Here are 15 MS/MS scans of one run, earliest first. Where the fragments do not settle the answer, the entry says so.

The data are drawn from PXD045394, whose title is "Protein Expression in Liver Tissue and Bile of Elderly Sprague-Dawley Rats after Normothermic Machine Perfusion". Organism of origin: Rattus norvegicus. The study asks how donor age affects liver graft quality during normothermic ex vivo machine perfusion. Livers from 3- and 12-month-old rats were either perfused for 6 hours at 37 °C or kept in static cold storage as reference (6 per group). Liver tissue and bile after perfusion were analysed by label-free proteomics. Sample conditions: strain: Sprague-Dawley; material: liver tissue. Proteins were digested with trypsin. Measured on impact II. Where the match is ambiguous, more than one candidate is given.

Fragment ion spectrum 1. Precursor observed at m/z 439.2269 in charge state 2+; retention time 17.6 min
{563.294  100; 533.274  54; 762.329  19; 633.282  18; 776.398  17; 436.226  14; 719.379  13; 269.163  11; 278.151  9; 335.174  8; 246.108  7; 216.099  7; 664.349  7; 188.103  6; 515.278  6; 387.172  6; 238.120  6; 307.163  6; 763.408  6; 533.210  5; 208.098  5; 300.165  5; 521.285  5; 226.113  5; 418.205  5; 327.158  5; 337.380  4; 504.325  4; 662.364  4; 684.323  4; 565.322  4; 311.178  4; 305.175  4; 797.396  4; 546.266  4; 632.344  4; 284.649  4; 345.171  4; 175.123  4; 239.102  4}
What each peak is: 246.108: b3, 278.151: y2, 335.174: y3, 345.171: b4, 387.172: internal PTGM, 418.205: y4-H2O, 436.226: y4, 533.274: y5, 632.344: y6, 719.379: y7, 776.398: y8
Possible identities:
1. TGSVPTGMK (secure)

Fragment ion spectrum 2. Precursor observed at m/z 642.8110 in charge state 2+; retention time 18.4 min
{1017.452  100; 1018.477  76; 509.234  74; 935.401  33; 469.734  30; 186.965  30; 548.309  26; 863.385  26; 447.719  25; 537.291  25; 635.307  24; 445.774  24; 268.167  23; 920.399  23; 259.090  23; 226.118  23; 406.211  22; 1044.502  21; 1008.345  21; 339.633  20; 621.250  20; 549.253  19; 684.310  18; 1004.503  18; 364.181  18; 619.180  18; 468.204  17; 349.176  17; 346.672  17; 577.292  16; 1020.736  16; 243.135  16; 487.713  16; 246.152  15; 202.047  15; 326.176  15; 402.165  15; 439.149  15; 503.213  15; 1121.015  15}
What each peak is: 226.118: internal PGA, 246.152: y2, 268.167: b3, 509.234: y10^2, 549.253: y5, 863.385: y8, 920.399: y9, 1017.452: y10
Possible identities:
1. APVPGAQN[+0.9840]SSEAR (favoured)

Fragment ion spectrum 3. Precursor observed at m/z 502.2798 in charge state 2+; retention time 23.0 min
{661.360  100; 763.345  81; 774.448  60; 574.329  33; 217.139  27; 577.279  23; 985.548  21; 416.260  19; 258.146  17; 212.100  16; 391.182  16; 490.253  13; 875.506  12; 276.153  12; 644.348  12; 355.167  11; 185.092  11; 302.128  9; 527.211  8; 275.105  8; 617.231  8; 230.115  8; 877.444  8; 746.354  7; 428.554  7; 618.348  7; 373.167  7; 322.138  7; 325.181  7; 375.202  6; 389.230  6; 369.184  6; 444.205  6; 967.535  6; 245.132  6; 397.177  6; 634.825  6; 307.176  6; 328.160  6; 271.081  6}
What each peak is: 212.100: b2-H2O, 230.115: b2, 258.146: internal ISG, 325.181: b3-H2O, 416.260: y4, 574.329: y6, 644.348: y7-NH3, 661.360: y7, 774.448: y8, 875.506: y9
Possible identities:
1. QTISGTGALR (secure)

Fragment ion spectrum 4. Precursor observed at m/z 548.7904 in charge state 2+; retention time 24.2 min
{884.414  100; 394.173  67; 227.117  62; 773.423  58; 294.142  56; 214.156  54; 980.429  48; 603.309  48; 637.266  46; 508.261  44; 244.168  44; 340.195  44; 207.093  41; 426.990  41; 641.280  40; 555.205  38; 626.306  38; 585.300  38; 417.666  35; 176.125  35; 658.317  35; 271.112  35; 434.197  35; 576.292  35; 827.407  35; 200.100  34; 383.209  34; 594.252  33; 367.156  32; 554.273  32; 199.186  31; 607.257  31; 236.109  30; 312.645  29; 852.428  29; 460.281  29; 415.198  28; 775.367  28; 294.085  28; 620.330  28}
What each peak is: 227.117: y2, 340.195: y3, 434.197: y9-NH3^2, 827.407: y8, 884.414: y9
Possible identities:
1. IVGSNASQLAH (uncertain)

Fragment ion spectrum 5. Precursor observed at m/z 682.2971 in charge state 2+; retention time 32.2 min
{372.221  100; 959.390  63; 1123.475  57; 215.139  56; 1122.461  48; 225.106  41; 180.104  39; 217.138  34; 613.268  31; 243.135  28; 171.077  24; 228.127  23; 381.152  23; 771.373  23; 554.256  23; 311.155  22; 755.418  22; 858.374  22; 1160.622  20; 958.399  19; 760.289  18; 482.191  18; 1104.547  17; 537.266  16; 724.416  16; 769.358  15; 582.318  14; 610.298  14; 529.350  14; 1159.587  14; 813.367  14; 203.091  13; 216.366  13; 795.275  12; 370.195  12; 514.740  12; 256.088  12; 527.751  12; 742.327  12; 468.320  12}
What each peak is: 215.139: a2, 243.135: b2, 554.256: y4, 742.327: y6, 958.399: y8
Possible identities:
1. LEYTDTSYEDK (favoured)

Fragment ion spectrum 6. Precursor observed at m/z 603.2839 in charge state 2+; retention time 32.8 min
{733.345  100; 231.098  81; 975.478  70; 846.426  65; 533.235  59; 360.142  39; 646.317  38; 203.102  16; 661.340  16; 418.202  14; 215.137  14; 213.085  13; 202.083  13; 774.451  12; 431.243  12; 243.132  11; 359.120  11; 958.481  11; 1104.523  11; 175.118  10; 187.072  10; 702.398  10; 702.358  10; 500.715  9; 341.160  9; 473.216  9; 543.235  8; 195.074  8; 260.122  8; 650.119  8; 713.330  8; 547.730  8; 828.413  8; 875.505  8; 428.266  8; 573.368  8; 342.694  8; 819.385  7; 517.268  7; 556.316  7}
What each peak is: 175.118: y1, 203.102: a2, 213.085: b2-H2O, 231.098: b2, 359.120: internal DQD, 360.142: b3, 418.202: y3, 473.216: b4, 533.235: y4, 646.317: y5, 733.345: y6, 828.413: y7-H2O, 846.426: y7, 975.478: y8, 1104.523: y9
Possible identities:
1. TEELSLDQDR (secure)

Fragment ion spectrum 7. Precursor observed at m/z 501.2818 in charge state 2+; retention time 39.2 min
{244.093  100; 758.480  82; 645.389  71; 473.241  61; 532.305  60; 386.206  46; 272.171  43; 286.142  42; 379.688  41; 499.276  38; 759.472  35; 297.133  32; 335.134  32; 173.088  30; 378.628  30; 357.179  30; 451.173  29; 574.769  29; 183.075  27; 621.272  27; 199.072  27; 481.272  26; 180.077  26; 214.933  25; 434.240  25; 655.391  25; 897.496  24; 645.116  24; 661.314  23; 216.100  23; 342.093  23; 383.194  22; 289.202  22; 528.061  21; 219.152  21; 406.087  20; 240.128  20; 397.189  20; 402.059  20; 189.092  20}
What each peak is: 216.100: a2, 244.093: b2, 357.179: b3, 386.206: internal LSNA, 532.305: y5, 645.389: y6, 758.480: y7
Possible identities:
1. NEILSNALK (uncertain)

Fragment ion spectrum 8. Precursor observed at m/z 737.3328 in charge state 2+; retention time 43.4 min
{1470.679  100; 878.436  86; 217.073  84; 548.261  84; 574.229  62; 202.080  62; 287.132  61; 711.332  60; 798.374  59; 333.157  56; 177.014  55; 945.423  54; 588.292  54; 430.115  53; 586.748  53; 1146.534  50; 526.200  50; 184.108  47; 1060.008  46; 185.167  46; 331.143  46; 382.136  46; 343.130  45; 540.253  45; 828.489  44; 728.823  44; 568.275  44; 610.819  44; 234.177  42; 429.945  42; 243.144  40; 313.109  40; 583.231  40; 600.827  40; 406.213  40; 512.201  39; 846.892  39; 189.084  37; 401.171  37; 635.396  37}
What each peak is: 202.080: b2, 243.144: y2-H2O, 313.109: b3-NH3, 401.171: b4, 512.201: b6-NH3, 548.261: y5, 711.332: y6, 728.823: prec-NH3^2, 798.374: y7, 945.423: y8
Possible identities:
1. [+43.0058]-TGQAAGFSYTDANK (outside chance)

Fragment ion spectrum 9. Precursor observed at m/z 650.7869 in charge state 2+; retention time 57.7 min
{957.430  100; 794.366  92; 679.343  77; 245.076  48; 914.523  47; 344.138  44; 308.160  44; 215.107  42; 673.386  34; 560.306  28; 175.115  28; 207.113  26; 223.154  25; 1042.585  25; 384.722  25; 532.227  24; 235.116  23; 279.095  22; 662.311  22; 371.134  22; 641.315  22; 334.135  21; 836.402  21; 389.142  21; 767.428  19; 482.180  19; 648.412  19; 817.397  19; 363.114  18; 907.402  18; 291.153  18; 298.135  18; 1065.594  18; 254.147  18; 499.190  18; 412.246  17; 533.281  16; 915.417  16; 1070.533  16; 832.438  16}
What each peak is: 245.076: b2, 533.281: y4-NH3, 662.311: y5-NH3, 679.343: y5, 794.366: y6, 957.430: y7
Possible identities:
1. EDVYDEFVER (probable)

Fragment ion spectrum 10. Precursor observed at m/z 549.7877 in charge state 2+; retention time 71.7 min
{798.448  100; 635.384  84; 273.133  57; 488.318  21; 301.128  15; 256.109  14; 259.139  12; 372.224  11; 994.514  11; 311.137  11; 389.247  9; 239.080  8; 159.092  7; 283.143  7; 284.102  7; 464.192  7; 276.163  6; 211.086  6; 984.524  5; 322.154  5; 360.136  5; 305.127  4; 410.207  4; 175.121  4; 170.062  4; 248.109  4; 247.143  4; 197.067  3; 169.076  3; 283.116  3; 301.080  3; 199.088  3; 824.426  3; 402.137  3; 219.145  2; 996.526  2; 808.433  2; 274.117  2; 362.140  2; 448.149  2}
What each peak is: 159.092: immonium W, 175.121: y1, 247.143: internal FV, 259.139: y2-NH3, 273.133: a2, 276.163: y2, 283.116: b2-H2O, 283.143: internal YF-CO, 284.102: b2-NH3, 301.128: b2, 311.137: internal YF, 372.224: y3-NH3, 389.247: y3, 410.207: internal YFV, 464.192: b3, 488.318: y4, 635.384: y5, 798.448: y6, 984.524: y7
Possible identities:
1. NWYFVLTR (secure)

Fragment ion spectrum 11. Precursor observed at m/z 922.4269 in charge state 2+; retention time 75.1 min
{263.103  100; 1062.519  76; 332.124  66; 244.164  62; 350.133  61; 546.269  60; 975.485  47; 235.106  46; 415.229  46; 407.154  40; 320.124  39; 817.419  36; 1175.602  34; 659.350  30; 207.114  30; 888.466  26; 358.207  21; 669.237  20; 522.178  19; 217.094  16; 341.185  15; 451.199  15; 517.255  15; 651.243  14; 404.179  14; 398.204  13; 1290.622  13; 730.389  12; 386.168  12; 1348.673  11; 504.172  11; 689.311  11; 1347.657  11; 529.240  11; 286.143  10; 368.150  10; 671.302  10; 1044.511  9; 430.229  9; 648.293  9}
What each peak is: 235.106: a2, 244.164: y2, 263.103: b2, 320.124: internal FGD, 332.124: b3-H2O, 341.185: y3-NH3, 350.133: b3, 358.207: y3, 398.204: y4-NH3, 407.154: internal DSFG, 415.229: y4, 529.240: y5-NH3, 546.269: y5, 651.243: b6-H2O, 659.350: y6, 730.389: y7, 817.419: y8, 888.466: y9, 975.485: y10, 1044.511: y11-H2O, 1062.519: y11, 1175.602: y12, 1290.622: y13, 1347.657: y14
Possible identities:
1. FDSFGDLSSASAIMGNPK (secure)

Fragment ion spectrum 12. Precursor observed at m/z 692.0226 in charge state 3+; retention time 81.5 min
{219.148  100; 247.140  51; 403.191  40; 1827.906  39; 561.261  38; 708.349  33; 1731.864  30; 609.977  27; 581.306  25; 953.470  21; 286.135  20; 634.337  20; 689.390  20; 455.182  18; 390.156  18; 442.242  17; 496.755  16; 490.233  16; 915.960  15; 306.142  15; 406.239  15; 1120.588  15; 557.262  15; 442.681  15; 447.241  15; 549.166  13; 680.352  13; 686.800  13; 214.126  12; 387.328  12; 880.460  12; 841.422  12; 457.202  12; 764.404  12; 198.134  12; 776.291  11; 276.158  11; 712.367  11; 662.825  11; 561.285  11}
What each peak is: 219.148: a2, 247.140: b2, 276.158: y2, 306.142: internal TGF, 561.261: internal PTGFSA, 581.306: y5, 609.977: y17^3, 634.337: y11^2, 1120.588: y10, 1827.906: y17
Possible identities:
1. FVPTGFSAFPSELLHAPEK (uncertain)

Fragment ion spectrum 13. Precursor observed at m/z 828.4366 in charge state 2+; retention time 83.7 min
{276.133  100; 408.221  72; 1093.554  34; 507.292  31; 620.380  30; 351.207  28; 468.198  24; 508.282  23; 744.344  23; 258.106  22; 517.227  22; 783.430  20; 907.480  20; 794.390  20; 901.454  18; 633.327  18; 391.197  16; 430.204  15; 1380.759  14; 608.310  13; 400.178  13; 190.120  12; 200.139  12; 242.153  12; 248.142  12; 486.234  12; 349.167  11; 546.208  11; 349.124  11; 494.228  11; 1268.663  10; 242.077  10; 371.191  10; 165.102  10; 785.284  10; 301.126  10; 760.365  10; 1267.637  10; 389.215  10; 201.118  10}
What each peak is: 248.142: a2, 258.106: internal QE, 276.133: b2, 351.207: y3, 371.191: internal LQE, 389.215: b3, 391.197: y4-NH3, 408.221: y4, 507.292: y5, 620.380: y6, 760.365: b6, 783.430: y7, 1380.759: y12
Possible identities:
1. FQLQENLYLVGFGK (secure)

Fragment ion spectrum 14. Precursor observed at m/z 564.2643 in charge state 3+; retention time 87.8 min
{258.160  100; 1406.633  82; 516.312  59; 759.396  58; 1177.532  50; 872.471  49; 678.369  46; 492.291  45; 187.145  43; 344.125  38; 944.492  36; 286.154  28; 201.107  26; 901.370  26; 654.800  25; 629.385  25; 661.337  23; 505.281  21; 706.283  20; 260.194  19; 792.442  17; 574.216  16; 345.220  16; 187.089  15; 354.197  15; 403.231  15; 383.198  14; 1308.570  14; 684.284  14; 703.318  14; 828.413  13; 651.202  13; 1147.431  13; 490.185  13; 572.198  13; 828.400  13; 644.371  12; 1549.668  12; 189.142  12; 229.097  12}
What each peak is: 258.160: a2, 260.194: y2, 286.154: b2, 344.125: internal PMD, 383.198: b3, 505.281: y4, 654.800: y10^2, 703.318: y11^2, 828.413: y6, 1177.532: y9, 1308.570: y10
Possible identities:
1. VWPMDFSHWMNIK (secure)

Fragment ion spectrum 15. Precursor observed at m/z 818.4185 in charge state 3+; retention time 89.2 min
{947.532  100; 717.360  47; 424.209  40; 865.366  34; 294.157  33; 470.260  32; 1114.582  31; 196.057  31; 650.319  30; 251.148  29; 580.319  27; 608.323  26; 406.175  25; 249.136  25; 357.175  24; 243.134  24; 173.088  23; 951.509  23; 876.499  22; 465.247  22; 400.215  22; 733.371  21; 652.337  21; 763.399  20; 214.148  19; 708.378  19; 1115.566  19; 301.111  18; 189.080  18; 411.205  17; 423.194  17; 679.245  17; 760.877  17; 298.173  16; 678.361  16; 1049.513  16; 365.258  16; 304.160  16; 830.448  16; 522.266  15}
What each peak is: 294.157: b2, 301.111: internal GDQ, 304.160: y2, 357.175: internal EVQ, 423.194: b3, 470.260: internal IEVQ, 522.266: b4, 580.319: y4, 650.319: b5, 717.360: y5, 760.877: y12^2, 763.399: b6, 830.448: y6, 876.499: b7, 1114.582: y9
Possible identities:
1. [+43.0058]-HIEVQILGDQYGNILHLYER (favoured)